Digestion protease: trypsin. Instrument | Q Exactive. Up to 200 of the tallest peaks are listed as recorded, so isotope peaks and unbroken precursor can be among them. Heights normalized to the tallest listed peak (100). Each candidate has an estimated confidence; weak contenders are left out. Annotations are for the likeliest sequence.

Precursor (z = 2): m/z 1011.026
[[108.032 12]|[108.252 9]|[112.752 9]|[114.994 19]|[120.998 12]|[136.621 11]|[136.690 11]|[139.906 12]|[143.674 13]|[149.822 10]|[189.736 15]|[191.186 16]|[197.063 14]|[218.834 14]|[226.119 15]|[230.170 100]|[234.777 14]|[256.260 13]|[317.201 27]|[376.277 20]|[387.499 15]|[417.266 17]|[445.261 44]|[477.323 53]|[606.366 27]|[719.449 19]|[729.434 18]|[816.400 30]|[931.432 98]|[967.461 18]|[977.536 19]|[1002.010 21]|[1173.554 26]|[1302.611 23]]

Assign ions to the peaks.
230.170: tag ion
317.201: b1
376.277: y1
417.266: a2
445.261: b2
477.323: y2
606.366: y3
719.449: y4
816.400: b5
931.432: b6
977.536: y6
1002.010: p-H2O++
1173.554: b8
1302.611: b9

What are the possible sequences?
[TMT6plex]-SQQQDDIEELETK[TMT6plex]
Match probability: 0.99

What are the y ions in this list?
y1, y2, y3, y4 and y6.